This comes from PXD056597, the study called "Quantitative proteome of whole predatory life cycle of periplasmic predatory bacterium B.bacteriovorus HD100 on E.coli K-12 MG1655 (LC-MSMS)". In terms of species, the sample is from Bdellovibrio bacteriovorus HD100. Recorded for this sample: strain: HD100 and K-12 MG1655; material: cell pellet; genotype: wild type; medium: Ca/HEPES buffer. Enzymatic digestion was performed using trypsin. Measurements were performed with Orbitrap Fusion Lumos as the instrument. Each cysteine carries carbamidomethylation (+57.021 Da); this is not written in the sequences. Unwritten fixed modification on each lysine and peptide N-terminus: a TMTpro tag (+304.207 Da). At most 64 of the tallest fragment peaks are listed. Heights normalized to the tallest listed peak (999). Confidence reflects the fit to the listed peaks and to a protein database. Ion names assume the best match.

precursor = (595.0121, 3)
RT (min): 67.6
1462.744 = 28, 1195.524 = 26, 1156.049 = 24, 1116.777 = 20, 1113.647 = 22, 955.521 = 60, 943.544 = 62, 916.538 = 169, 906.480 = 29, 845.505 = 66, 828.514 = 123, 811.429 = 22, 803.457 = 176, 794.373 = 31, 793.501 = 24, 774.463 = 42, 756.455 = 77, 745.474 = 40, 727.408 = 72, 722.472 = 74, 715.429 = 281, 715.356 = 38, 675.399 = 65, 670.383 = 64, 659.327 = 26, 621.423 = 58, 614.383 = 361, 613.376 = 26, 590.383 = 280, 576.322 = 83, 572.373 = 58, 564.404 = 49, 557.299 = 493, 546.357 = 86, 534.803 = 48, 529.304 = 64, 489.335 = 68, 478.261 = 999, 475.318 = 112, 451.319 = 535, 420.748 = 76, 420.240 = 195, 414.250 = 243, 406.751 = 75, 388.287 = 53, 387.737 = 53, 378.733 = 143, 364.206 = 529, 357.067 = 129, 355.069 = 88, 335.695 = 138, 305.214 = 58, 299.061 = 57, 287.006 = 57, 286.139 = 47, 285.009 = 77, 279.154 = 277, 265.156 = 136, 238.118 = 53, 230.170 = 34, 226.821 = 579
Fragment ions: b2²⁺ (279.154); int GLD (286.139); whole tag (305.214); b3²⁺ (335.695); b4²⁺ (364.206); b1 (420.240); b5²⁺ (420.748); y1 (451.319); b6²⁺ (478.261); a2 (529.304); b7²⁺ (534.803); b2 (557.299); b8-H2O²⁺ (576.322); y2 (614.383); b3 (670.383); y3 (715.429); b4 (727.408); y4 (828.514); y5 (943.544); b6 (955.521); y7 (1113.647)
Peptide candidates:
- DHLGLDLTYK, probability 99%
Chemical formula: C69[13C]14H133N15[15N]4O23 | Theoretical neutral mass: 1782.0173 Da | Precursor error: -1.6 ppm | Backbone bonds with an ion: 9 of 9 | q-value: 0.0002 | Species: Bdellovibrio bacteriovorus | Neutral mass: 1782.014 Da | Order not fixed by the main ion series: none